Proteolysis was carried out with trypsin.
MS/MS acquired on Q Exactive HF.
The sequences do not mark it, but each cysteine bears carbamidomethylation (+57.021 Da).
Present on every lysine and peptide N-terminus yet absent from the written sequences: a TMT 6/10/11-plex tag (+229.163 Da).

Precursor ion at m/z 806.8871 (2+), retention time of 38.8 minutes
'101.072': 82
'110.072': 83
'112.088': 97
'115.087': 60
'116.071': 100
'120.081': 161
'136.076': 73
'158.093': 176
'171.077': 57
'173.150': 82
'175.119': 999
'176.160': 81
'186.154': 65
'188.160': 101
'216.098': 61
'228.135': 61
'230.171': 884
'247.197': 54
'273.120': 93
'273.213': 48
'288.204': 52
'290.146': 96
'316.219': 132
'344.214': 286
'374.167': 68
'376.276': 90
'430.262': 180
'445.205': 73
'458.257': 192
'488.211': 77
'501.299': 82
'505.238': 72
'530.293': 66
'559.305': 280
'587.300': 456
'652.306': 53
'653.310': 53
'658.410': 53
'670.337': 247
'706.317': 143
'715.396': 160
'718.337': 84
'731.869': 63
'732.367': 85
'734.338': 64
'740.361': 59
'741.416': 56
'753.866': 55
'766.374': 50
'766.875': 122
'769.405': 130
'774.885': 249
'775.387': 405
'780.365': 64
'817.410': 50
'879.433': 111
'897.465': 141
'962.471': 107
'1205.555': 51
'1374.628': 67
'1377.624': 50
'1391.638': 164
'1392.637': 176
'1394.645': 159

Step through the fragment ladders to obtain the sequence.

Taking the precursor at m/z 806.8871 with its charge of 2+, we get a neutral mass of 1611.760 Da.

y series, reading in from the C-terminus, initial value water plus a proton (19.018):
y1 175.119: +156.101 = R
y2 290.146: +115.027 = D
y4 505.238: +215.092 = a gap consistent with N + T, or Q + S
y5 652.306: +147.068 = F
y6 780.365: +128.059 = Q
y7 879.433: +99.068 = V
What is left from the last y ion to MH+: 733.33 = an open gap

Stepping through the b ions from the N-terminus, beginning from a proton (1.007):
b1 344.214: +343.207 = N with the terminal +229.16
b2 458.257: +114.043 = N
b3 587.300: +129.043 = E
b4 734.338: +147.038 = M(+15.99)

The steps fix NNEM(ox)VQF[215.092]DR, where a mass stands for residues that they leave open.

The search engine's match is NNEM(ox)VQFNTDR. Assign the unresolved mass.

215.092: NT, 215.091 by calculation
The whole peptide comes to 1611.751 Da, against 1611.760 measured.

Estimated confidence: 99%
Peak labels: 101.072 (imm. Q) | 112.088 (imm. R-NH3) | 120.081 (imm. F) | 158.093 (y1-NH3) | 175.119 (y1) | 216.098 (int NT) | 228.135 (int VQ) | 230.171 (intact tag) | 273.120 (y2-NH3) | 290.146 (y2) | 316.219 (a1) | 344.214 (b1) | 374.167 (y3-NH3) | 430.262 (a2) | 458.257 (b2) | 488.211 (y4-NH3) | 505.238 (y4) | 559.305 (a3) | 587.300 (b3) | 652.306 (y5) | 670.337 (b4-CH4SO) | 734.338 (b4) | 769.405 (b5-CH4SO) | 774.885 (parent-CH4SO²⁺) | 775.387 (parent-CH4SO²⁺+i) | 780.365 (y6) | 879.433 (y7) | 897.465 (b6-CH4SO) | 962.471 (y8-CH4SO) | 1205.555 (b8-NH3)